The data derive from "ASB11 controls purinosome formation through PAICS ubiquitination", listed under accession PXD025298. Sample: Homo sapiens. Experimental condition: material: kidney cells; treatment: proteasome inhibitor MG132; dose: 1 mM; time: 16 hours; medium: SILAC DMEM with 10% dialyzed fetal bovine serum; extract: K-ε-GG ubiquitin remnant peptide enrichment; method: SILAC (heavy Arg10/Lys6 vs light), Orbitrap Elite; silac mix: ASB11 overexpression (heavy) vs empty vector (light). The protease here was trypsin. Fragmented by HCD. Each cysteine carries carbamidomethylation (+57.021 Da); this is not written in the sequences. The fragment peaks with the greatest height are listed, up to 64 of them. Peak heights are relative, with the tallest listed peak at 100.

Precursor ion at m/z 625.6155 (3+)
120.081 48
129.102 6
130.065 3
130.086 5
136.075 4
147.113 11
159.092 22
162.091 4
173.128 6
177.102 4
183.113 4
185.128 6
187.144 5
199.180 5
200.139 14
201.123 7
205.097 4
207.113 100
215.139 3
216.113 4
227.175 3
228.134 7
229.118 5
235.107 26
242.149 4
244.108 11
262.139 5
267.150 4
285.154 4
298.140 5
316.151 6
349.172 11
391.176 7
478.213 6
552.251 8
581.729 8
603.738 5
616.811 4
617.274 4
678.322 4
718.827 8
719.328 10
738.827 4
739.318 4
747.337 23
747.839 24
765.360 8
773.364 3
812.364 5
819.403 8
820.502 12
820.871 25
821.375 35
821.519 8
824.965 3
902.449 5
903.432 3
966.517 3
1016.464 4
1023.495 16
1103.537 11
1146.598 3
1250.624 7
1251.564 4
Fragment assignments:
ion	m/z
y1 +K	147.113
y2 +D	262.139
y3 +S	349.172
y4 +E	478.213
y6 +SI	678.322
y7 +S	765.360
y9 +NH	1016.464
y10++ +S	552.251
y12++ +WF	718.827
y13++ +G	747.337
y14++ +F	820.871
b2 +SF	235.107
y1-H2O	129.102
y1-NH3	130.086
y11-NH3++	617.274
y13-NH3++	738.827
y14-NH3++	812.364
a2	207.113
int SI-CO	173.128
int FG-CO	177.102
int SI-H2O	183.113
int SI	201.123
int FG	205.097
int GW-CO	216.113
int GW	244.108
int FGW	391.176
immonium F	120.081
immonium W	159.092
y12++ 13C	719.328
y13-NH3++ 13C	739.318
y13++ 13C	747.839
y14++ 13C	821.375
Rank 1: SFFGWFSNHSSIESDK - high, 99%
PTMs: none
Monoisotopic mass: 1873.8271 Da
Intensity explained: 71%
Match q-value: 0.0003
Taxon: Homo sapiens
Order not shown by the fragments: S1-F2, W5-F6, N8-H9, S11-I12